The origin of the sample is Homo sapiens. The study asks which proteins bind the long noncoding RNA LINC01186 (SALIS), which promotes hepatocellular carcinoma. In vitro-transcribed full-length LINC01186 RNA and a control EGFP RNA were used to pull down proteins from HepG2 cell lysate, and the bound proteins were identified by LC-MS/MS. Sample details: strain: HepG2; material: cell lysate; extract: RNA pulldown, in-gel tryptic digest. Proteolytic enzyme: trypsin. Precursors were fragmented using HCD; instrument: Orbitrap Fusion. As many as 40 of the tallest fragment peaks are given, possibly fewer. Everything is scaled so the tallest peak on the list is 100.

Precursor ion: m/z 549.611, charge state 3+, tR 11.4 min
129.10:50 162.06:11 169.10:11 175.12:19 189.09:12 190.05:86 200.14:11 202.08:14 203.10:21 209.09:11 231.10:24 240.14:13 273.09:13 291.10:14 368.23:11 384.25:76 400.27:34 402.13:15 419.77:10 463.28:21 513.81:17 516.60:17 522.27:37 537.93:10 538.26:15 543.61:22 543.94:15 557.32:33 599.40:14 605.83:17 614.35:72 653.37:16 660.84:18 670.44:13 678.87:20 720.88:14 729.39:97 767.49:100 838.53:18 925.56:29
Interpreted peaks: 175.12 = y1 | 400.27 = y3 | 599.40 = y5 | 670.44 = y6 | 767.49 = y7 | 384.25 = y7++ | 838.53 = y8 | 419.77 = y8++ | 925.56 = y9 | 463.28 = y9++ | 513.81 = y10++ | 557.32 = y11++ | 614.35 = y12++ | 678.87 = y13++ | 729.39 = y14++ | 190.05 = b1 | 291.10 = b2 | 605.83 = y12-NH3++ | 720.88 = y14-NH3++ | 273.09 = b2-H2O | 402.13 = b3-H2O | 162.06 = a1 | 543.61 = prec-H2O+++ | 543.94 = prec-NH3+++ | 169.10 = int(AP) | 189.09 = int(ST) | 200.14 = int(AK) | 202.08 = int(NS) | 203.10 = int(TE-CO) | 231.10 = int(TE) | 240.14 = int(APA) | 368.23 = int(PAAK)
Peptide call: [+42.0106]-M[+15.9949]TENSTSAPAAKPKR - 99%
Modified residues: acetylation on the N-terminus and oxidation on M1 | Cleavages seen: 12 of 14 | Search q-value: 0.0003 | Protein match: Histone H1.0 (H1-0, P07305)